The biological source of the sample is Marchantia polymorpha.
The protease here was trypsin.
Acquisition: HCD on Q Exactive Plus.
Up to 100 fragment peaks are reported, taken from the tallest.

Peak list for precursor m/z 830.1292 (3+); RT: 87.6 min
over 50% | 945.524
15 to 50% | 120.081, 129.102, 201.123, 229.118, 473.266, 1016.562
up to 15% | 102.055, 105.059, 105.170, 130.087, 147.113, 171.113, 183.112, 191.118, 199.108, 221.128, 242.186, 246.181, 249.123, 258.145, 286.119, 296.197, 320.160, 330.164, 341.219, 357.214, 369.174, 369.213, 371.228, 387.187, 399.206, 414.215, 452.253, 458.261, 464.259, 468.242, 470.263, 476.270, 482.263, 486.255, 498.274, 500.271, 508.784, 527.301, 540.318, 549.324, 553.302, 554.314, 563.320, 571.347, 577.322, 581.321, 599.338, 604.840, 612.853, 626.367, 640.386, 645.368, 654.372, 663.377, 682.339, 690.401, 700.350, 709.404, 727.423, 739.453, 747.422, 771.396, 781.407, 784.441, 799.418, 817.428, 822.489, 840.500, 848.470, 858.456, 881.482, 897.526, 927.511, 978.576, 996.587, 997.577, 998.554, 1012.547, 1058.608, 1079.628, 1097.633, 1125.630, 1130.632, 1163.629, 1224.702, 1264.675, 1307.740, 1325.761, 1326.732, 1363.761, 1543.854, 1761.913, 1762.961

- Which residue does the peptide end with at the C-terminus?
  K, that is, lysine.

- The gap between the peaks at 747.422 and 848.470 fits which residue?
  Spacing 101.048 -> threonine (T), residue mass 101.048.

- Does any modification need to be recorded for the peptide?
  No, none to report.

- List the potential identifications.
  VETGVIKPGMLVTFAPTGLTTEVK (prob. 0.99)

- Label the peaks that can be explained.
  102.06 imm. E; 120.08 imm. F; 129.10 y1-H2O; 130.09 y1-NH3; 147.11 y1; 171.11 int GL; 199.11 int PT; 201.12 a2; 221.13 int TF-CO; 229.12 b2; 242.19 int IK; 246.18 y2; 249.12 int TF; 258.15 int TGV; 320.16 int TFA; 330.16 b3; 357.21 y3-H2O; 369.17 b4-H2O; 369.21 int PTGL; 371.23 int TGVI; 387.19 b4; 399.21 int PGML; 414.22 int KPGM; 458.26 y4-H2O; 464.26 y9-H2O++; 468.24 b5-H2O; 470.26 int PTGLT; 473.27 y9++; 476.27 y4; 486.26 b5; 498.27 int PGMLV; 500.27 y10-NH3++; 508.78 y10++; 554.31 b11-H2O++; 563.32 b11++; 571.35 a6; 577.32 y5; 599.34 b6; 612.85 b12++; 654.37 b13-H2O++; 663.38 b13++; 690.40 y6; 747.42 y7; 848.47 y8; 881.48 y17++; 927.51 y9-H2O; 945.52 y9; 998.55 y10-H2O; 1012.55 b10; 1016.56 y10; 1097.63 a11; 1125.63 b11; 1130.63 y22++; 1163.63 y11; 1224.70 b12; 1264.68 y12; 1307.74 b13-H2O; 1543.85 b15

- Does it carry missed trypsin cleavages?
  No.

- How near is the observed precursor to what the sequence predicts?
  0.0 ppm, based on a calculated m/z of 830.1292.

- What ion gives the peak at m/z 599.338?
  Peak m/z 599.338 -> b6: the first 6 residues (VETGVI), charge 1+.